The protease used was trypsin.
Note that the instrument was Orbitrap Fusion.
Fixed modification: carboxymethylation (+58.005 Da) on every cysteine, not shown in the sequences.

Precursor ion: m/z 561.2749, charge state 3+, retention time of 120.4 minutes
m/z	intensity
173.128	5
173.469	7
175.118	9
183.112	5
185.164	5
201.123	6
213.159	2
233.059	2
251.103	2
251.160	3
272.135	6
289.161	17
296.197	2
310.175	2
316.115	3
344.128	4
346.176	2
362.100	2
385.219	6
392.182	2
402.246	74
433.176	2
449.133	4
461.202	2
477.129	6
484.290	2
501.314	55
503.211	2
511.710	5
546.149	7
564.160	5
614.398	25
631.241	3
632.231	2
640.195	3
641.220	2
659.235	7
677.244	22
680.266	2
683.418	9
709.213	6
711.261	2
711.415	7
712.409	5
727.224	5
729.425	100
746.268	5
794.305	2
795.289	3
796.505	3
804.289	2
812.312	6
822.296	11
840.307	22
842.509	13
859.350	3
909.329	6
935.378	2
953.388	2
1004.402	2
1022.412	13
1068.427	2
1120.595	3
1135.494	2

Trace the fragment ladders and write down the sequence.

At charge 3+, a precursor m/z of 561.2749 gives a neutral mass of 1680.803 Da.

With water plus a proton (19.018) as the starting point, the y ladder from the C-terminus reads:
y1 175.118: +156.100 = R
y2 289.161: +114.043 = N
y3 402.246: +113.085 = L/I
y4 501.314: +99.068 = V
y5 614.398: +113.084 = L/I
y6 729.425: +115.027 = maybe D
y7 842.509: +113.084 = L/I
y9 1120.595: +278.086 = a gap consistent with D + Y, or M + M(+15.99)
Between the last y ion and the whole peptide (MH+): 561.22 = an unresolved gap

b ladder, starting at 1.007 for a proton, read from the N-terminus:
b2 201.123: +200.116 = a gap consistent with L/I + S, or T + V
b4 433.176: +232.053 = a gap consistent with A + C(+58.01)
b6 677.244: +244.068 = a gap consistent with D + E
b7 840.307: +163.063 = Y
b8 953.388: +113.081 = L/I
b9 1068.427: +115.039 = maybe D

b 433.176 plus y 1120.595 differs from the neutral mass plus two protons by 129.05 = E
b 677.244 plus y 1120.595 differs from the neutral mass plus two protons by 115.02 = D

So far the sequence reads [gap 200.116][gap 232.053]EDYL[gap 115.039]LVLNR, with masses in place of the unread parts. L stands for leucine or isoleucine, which have the same mass.

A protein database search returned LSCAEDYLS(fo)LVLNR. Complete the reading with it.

Gap 200.116 -> LS (200.116)
Gap 232.053 -> C(cm)A (232.052)
Gap 115.039 -> S(fo) (115.027)
The peptide's calculated mass is 1680.803 Da.

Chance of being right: 0.90
Identified fragments: 175.118 y1 | 289.161 y2 | 402.246 y3 | 501.314 y4 | 251.160 y4++ | 614.398 y5 | 729.425 y6 | 842.509 y7 | 1120.595 y9 | 201.123 b2 | 433.176 b4 | 677.244 b6 | 840.307 b7 | 953.388 b8 | 1068.427 b9 | 272.135 y2-NH3 | 385.219 y3-NH3 | 484.290 y4-NH3 | 711.415 y6-H2O | 183.112 b2-H2O | 344.128 b3-H2O | 659.235 b6-H2O | 822.296 b7-H2O | 935.378 b8-H2O | 173.128 a2 | 812.312 a7 | 185.164 internal-LV-CO | 213.159 internal-LV | 233.059 internal-CA | 316.115 internal-AED | 362.100 internal-CAE | 392.182 internal-DYL | 449.133 internal-SCAE | 477.129 internal-CAED